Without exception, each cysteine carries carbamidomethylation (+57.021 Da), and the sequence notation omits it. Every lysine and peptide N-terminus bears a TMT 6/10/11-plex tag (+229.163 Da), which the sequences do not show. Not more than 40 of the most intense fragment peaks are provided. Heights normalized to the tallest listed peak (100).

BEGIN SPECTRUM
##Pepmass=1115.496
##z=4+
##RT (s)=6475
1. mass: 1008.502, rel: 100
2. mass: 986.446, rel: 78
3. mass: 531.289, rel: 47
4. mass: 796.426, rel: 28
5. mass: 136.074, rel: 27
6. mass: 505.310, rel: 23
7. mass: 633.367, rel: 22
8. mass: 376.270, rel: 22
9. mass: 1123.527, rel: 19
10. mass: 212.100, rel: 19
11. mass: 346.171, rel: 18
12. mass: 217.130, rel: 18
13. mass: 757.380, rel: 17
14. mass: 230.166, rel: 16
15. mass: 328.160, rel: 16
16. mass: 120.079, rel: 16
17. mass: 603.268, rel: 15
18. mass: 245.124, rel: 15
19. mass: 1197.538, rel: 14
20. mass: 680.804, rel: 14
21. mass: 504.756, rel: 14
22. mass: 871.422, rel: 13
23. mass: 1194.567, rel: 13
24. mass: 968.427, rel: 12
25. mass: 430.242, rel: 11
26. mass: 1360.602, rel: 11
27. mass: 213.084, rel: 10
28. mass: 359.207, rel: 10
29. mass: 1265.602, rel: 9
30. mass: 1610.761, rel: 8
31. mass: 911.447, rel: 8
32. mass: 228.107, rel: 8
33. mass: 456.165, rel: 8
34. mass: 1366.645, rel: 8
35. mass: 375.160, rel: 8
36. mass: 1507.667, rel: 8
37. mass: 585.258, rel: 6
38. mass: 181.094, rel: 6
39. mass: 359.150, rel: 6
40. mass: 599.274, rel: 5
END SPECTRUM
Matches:
* EATPENDPNYFMNEPTFYTSDGVPFTAADPDYQEK - 99%
Modifications: only the fixed ones | Calculated monoisotopic mass: 4458.0204 Da | Explained intensity: 95% | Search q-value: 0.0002 | Source protein: Polyadenylate-binding protein-interacting protein 1 (Paip1, Q8VE62) | Residues whose order the peaks leave open: P4-E5, P8-N9, M12-V23, P24-F25
Assignments: 376.270 -> y(1) +K | 505.310 -> y(2) +E | 633.367 -> y(3) +Q | 796.426 -> y(4) +Y | 911.447 -> y(5) +D | 1008.502 -> y(6) +P | 504.756 -> y(6)^2+ | 1123.527 -> y(7) +D | 1194.567 -> y(8) +A | 1265.602 -> y(9) +A | 1366.645 -> y(10) +T | 1610.761 -> y(12) +PF | 359.207 -> b(1) +E | 430.242 -> b(2) +A | 531.289 -> b(3) +T | 757.380 -> b(5) +PE | 871.422 -> b(6) +N | 986.446 -> b(7) +D | 1197.538 -> b(9) +PN | 1360.602 -> b(10) +Y | 1507.667 -> b(11) +F | 968.427 -> b(7)-H2O | 212.100 -> int PN | 213.084 -> int DP | 217.130 -> int PF-CO | 245.124 -> int PF | 328.160 -> int PTF-H2O | 346.171 -> int PTF | 359.150 -> int SDGV | 375.160 -> int PNY | 456.165 -> int PEND | 603.268 -> int PFTAAD | 120.079 -> immonium F | 136.074 -> immonium Y | 230.166 -> cleaved tag

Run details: The sample was taken from Mus musculus. The study tests whether sitagliptin, an antidiabetic drug, reduces L-dopa-induced dyskinesia in a mouse model of Parkinson's disease made by unilateral 6-OHDA lesion. Lesioned mice received L-dopa with vehicle or with sitagliptin for 11 days, and striatal proteomes were compared by TMT 11-plex labelling with high-pH fractionation. Recorded for this sample: run type: fraction series; material: striatum; mixed conditions: vehicle + L-dopa and sitagliptin + L-dopa; fraction: fraction 05. The sample was digested using trypsin. Fragmentation: HCD; instrument: Orbitrap Exploris 240.